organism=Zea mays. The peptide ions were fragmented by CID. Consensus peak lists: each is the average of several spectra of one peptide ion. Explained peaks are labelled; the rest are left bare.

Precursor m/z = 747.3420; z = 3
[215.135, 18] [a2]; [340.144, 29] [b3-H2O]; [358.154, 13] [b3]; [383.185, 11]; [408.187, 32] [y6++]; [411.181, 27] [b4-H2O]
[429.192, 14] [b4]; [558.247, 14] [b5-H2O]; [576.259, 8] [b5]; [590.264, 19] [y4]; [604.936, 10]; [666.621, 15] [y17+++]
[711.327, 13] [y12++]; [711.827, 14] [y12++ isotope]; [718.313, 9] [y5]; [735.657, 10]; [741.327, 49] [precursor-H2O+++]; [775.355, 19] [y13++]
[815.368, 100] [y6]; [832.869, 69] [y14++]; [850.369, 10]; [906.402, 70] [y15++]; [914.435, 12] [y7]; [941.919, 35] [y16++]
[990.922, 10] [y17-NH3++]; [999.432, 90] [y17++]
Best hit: ELDAFDQQNHGAVPQYHDR (99%)
Modifications: none; Formula: C96H138N30O33; Monoisotopic mass: 2239.0043 Da; Intensity explained: 94%; Bond coverage: 10 of 18; Stretches of unproven order: E1-L2, Q8-A12, Y16-R19